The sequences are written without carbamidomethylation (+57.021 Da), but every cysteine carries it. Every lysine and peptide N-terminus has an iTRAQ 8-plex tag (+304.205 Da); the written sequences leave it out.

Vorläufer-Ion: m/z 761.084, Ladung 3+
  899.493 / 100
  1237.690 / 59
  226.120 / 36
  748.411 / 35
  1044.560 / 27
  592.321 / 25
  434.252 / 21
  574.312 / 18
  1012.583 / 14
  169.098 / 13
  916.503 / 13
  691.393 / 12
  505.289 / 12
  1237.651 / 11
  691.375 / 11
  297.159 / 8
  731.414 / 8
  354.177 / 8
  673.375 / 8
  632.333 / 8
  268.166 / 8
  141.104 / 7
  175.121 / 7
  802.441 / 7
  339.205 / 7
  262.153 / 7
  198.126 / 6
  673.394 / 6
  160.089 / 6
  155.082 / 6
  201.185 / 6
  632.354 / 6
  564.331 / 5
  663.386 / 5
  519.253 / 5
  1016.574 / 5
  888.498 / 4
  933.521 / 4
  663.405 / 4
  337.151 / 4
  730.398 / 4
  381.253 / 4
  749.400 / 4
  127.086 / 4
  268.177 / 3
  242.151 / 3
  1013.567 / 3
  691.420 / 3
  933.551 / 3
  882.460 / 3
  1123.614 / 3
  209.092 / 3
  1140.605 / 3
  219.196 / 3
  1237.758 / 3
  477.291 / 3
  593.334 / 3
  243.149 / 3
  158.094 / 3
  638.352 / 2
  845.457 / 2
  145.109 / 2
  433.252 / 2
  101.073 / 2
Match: EASVGPAQPQLPAVLQESR (0.99)
Modified residues: only the fixed ones
Formula: C92[13C]7H165N28[15N]O32
Cleavages seen: 16 of 18
Protein: 2-oxoglutarate dehydrogenase-like, mitochondrial (Ogdhl, E9Q7L0)
Residues: 80-98
Measured neutral mass: 2280.230 Da
Order not fixed by the main ion series: P9-Q10, Q16-E17
Peak identities:
127.086,internal GP-CO
141.104,internal PA-CO
155.082,internal GP
158.094,y1-NH3
169.098,internal PA
175.121,y1
198.126,internal QP-CO
226.120,internal QP
242.151,internal QL
262.153,y2
268.166,internal PAV
339.205,internal PQL
354.177,internal QPQ
434.252,b1
477.291,a2
505.289,b2
519.253,y4
564.331,a3
574.312,b3-H2O
592.321,b3
632.333,y5
638.352,internal PAVLQE
673.375,b4-H2O
691.393,b4
730.398,b5-H2O
731.414,y6
748.411,b5
802.441,y7
845.457,b6
882.460,y8-NH3
899.493,y8
916.503,b7
1012.583,y9
1016.574,a8
1044.560,b8
1123.614,b9-H2O
1237.690,y11

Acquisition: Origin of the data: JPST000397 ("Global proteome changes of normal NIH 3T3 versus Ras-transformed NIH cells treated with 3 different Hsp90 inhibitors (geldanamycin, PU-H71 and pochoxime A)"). This sample is of Mus musculus origin. Cell pellets after 24 h inhibitor or DMSO treatment; tryptic digestion, iTRAQ 8-plex labelling, peptide fractionation, LC-MS/MS on TripleTOF 5600, quantification with ProteinPilot. Recorded for this sample: material: cultured fibroblast cells; time: 24 h treatment; medium: DMEM with 10% fetal bovine serum; mixed in run: normal NIH-3T3 and Ras-transformed NIH-3T3 cells treated with vehicle (DMSO), geldanamycin, PU-H71 or pochoxime A. The proteins were cleaved with trypsin. For these measurements the instrument was TripleTOF 5600.